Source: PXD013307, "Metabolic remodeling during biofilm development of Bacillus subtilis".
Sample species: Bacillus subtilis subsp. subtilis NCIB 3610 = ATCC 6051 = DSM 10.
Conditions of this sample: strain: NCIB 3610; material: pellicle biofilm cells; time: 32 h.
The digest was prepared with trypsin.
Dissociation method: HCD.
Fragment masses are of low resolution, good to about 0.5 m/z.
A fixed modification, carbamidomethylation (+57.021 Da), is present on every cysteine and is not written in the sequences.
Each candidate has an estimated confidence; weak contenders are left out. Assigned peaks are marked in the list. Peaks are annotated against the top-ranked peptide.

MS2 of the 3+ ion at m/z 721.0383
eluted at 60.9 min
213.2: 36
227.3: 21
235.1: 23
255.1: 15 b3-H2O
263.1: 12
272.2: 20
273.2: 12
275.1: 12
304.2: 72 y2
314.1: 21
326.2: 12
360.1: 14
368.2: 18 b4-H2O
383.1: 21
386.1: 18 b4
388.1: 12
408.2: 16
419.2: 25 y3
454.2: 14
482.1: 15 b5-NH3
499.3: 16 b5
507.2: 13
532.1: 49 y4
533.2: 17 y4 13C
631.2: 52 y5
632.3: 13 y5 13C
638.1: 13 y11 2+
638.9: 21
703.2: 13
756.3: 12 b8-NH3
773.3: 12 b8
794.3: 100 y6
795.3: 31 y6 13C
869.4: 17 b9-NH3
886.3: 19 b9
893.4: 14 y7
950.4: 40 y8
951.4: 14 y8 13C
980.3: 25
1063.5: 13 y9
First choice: ANSLIGCGIPDLGVYVLDER
P(correct): 0.99
Intensity explained: 65%
Bonds covered: 12 of 19
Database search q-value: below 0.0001
Observed mass: 2160.093 Da